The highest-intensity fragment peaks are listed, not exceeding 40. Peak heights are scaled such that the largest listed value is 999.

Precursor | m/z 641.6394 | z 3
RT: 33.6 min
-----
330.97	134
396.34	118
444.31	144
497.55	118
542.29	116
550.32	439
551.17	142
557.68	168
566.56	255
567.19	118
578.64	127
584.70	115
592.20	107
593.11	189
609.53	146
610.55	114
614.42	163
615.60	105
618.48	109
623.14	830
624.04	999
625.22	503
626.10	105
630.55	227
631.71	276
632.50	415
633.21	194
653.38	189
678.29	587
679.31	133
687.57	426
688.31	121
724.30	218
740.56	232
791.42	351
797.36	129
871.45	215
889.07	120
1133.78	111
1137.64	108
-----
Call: SDKLP[+15.9949]EEM[+15.9949]GLLQGSSGDK
Probability: 0.35
Labelled peaks: {"b11++": 623.14, "y7": 678.29, "y6": 550.32, "b12++": 687.57, "y8": 791.42, "y14++": 740.56, "b11-H2O++": 614.42, "b4": 444.31, "y6 iso1": 551.17, "y7 iso1": 679.31, "b7-H2O or y15++": 797.36, "b17++": 889.07, "b10++": 567.19, "y8++": 396.34}

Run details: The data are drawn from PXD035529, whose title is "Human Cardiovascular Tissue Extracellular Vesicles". Tissue enzymatic digestion, serial (ultra)centrifugation, iodixanol density-gradient EV isolation; peptides on Easy-nLC1000 with C18 trap and EASY-Spray column, 90 min gradient, Orbitrap Fusion Lumos, CID ion-trap MS/MS, iodixanol mass excluded. Conditions of this sample: organism: Homo sapiens; material: carotid artery tissue extracellular vesicles. The peptides result from digestion with trypsin. Fragmentation was carried out by CID, with Orbitrap Fusion Lumos as the instrument. Fragment tolerance: 0.5 m/z.